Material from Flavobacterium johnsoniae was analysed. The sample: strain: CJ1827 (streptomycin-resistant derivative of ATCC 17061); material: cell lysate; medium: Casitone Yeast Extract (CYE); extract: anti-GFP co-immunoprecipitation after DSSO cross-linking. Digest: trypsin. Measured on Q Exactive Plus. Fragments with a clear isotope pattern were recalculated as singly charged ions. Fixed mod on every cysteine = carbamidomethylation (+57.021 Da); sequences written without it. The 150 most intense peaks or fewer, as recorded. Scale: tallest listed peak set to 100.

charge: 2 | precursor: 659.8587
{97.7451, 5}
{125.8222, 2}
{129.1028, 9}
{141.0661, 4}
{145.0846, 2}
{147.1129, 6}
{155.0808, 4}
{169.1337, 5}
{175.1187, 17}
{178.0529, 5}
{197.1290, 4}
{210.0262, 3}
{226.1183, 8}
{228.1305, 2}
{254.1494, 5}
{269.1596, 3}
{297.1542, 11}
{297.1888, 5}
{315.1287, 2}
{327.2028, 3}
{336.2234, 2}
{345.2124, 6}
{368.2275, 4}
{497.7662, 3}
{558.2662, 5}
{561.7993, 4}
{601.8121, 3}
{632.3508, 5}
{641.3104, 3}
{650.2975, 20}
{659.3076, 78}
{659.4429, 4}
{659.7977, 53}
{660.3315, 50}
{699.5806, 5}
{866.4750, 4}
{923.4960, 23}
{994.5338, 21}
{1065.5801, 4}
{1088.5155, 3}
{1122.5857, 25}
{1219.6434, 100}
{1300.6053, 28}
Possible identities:
1. VPGAAGGTYEIKR	0.99
Mods: none
Share of listed intensity explained: 43%
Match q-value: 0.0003
Protein: Beta-glucosidase (SAMN05444388_104193, A0A1M5MJ24)
Residues: 105-117
Taxon: Flavobacterium johnsoniae
Neutral mass: 1317.703 Da
Peak annotations: 155.0808 (int(PG)); 169.1337 (a2); 175.1187 (y1); 197.1290 (b2); 226.1183 (int(PGA)); 254.1494 (b3); 297.1542 (int(PGAA)); 497.7662 (y9^2+); 561.7993 (y11^2+); 601.8121 (y12-NH3^2+); 866.4750 (y7); 923.4960 (y8); 994.5338 (y9); 1065.5801 (y10); 1122.5857 (y11); 1219.6434 (y12)